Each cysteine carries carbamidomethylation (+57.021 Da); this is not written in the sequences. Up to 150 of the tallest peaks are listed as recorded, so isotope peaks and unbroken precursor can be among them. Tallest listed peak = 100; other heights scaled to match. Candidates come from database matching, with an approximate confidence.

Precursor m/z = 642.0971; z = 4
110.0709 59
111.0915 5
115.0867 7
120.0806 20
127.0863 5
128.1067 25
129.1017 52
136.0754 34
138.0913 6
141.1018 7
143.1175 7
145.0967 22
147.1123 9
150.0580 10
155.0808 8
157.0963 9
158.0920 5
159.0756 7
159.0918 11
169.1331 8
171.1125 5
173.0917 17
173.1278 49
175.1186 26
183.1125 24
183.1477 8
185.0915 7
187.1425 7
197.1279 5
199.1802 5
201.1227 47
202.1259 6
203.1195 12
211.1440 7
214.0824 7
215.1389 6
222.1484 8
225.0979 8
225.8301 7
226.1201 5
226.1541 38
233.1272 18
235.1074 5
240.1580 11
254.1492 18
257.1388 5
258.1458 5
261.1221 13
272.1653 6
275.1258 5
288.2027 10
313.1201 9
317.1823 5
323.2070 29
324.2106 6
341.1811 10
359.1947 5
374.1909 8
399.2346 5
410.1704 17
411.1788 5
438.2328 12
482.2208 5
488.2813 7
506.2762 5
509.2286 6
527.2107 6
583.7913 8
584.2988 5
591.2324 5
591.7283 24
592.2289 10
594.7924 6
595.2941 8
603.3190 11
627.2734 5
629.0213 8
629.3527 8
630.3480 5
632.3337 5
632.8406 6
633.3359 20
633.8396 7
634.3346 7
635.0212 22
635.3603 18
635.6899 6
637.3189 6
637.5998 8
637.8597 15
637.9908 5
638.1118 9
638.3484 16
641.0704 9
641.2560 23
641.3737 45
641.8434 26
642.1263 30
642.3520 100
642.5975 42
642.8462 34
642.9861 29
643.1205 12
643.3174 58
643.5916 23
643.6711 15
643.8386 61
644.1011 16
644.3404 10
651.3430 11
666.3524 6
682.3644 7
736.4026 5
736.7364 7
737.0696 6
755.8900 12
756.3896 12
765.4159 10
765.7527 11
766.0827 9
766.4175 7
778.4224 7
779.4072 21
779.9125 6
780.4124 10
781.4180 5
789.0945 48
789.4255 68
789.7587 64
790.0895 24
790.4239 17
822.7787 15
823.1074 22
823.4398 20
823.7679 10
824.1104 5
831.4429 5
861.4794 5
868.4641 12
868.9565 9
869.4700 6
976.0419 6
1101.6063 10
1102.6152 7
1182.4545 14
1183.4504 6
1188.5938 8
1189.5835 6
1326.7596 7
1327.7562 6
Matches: {"VTASSGITIPKPPKPPDKPLMPYM": "90%"}
PTMs: none
Monoisotopic mass: 2564.3746 Da
Mass error: -6.0 ppm
Backbone bonds with an ion: 10 of 23
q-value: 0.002
Source protein: SWI/SNF-related matrix-associated actin-dependent regulator of chromatin subfamily E member 1 (SMARCE1, Q969G3)
Protein positions: 51-74
Precursor neutral mass: 2564.359 Da
Cleavage: one end was not made by the enzyme
Assignments: 136.0754: immonium Y | 150.0580: y1+ | 173.1278: a2+ | 183.1125: b2-H2O+ | 201.1227: b2+ | 202.1259: b2+ M+1 | 254.1492: b3-H2O+ | 258.1458: int SGI | 272.1653: b3+ | 313.1201: y2+ | 323.2070: int PKP | 324.2106: int PKP M+1 | 341.1811: b4-H2O+ | 359.1947: b4+ | 410.1704: y3+ | 438.2328: int KPPD | 594.7924: y10++ | 595.2941: y10++ M+1 | 637.5998: precursor-H2O++++ | 736.4026: y20+++ | 736.7364: y20+++ M+1 | 737.0696: y20+++ M+2 | 755.8900: y13++ | 756.3896: y13++ M+1 | 765.4159: y21+++ | 765.7527: y21+++ M+1 | 766.0827: y21+++ M+2 | 766.4175: y21+++ M+3 | 789.0945: y22+++ | 789.4255: y22+++ M+1 | 789.7587: y22+++ M+2 | 790.0895: y22+++ M+3 | 822.7787: y23+++ | 823.1074: y23+++ M+1 | 823.4398: y23+++ M+2 | 823.7679: y23+++ M+3 | 868.4641: y15++ | 1188.5938: y10+

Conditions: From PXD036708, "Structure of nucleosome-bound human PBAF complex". The sample derives from Homo sapiens. Recorded for this sample: strain: Expi293F; material: purified recombinant PBAF complex bound to acetylated nucleosome; treatment: DSS cross-linking with ADP-BeF3. The proteins had been digested by trypsin. The instrument in this experiment was Q Exactive; ions were fragmented by HCD.